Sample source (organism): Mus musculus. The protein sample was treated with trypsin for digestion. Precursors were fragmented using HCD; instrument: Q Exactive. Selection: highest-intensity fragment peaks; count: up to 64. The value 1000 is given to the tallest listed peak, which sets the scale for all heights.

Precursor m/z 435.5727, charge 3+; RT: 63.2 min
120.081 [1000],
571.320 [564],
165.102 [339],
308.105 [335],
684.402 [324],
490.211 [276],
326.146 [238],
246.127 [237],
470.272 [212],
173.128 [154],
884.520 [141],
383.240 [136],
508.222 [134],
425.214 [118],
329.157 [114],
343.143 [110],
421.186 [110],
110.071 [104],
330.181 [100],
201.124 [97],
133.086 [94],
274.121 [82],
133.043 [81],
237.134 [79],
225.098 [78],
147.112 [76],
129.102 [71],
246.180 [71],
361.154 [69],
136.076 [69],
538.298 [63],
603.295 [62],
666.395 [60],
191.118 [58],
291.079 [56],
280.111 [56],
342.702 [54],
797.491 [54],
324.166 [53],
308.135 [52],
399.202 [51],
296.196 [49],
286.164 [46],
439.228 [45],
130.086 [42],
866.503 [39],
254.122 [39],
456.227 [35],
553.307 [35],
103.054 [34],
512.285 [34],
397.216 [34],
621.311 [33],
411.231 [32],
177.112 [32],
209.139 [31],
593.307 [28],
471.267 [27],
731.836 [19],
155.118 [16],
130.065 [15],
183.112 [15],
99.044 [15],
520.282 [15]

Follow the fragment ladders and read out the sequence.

Precursor record: m/z 435.5727 | charge 3+ | neutral mass 1303.696 Da.

y fragments, read from the C-terminus, starting with one water and one proton (19.018):
y1 147.112: +128.094 = K
y2 246.180: +99.068 = V
y3 383.240: +137.060 = H
y4 470.272: +87.032 = S
y5 571.320: +101.048 = T
y6 684.402: +113.082 = L/I
y7 797.491: +113.089 = L/I
y8 884.520: +87.029 = S
Last y ion to MH+: 420.18 = an unresolved gap

b ions, from the N-terminus, starting at a proton (1.007):
b2 308.105: +307.098 = a mass that would fit C(+57.02) + F
b3 421.186: +113.081 = L/I
b4 508.222: +87.036 = S
b5 621.311: +113.089 = L/I

Result: [gap 307.098]LSLLTSHVK, incomplete where a mass is shown. Each L may be isoleucine.

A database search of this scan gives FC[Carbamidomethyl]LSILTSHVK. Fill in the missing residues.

FC[Carbamidomethyl] accounts for the 307.098 gap (calc. 307.099).
Whole peptide: calculated 1303.696 Da, measured 1303.696.

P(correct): 0.99
Peak identities: H immonium at 110.071, F immonium at 120.081, y1-H2O at 129.102, y1-NH3 at 130.086, C(cam) immonium at 133.043, y1 at 147.112, internal LS-CO at 173.128, internal LS-H2O at 183.112, internal LS at 201.124, internal HV-CO at 209.139, internal SH at 225.098, internal HV at 237.134, internal C[Carbamidomethyl]L-CO at 246.127, y2 at 246.180, internal C[Carbamidomethyl]L at 274.121, a2 at 280.111, y5++ at 286.164, b2 at 308.105, internal TSH-H2O at 308.135, internal SHV at 324.166, internal TSH at 326.146, y6++ at 342.702, internal C[Carbamidomethyl]LS-H2O at 343.143, internal C[Carbamidomethyl]LS at 361.154, y3 at 383.240, b3 at 421.186, internal TSHV at 425.214, internal LTSH at 439.228, y4 at 470.272, b4-H2O at 490.211, b4 at 508.222, y5-H2O at 553.307, y5 at 571.320, a5 at 593.307, b5-H2O at 603.295, b5 at 621.311, y6-H2O at 666.395, y6 at 684.402, y7 at 797.491, y8-H2O at 866.503, y8 at 884.520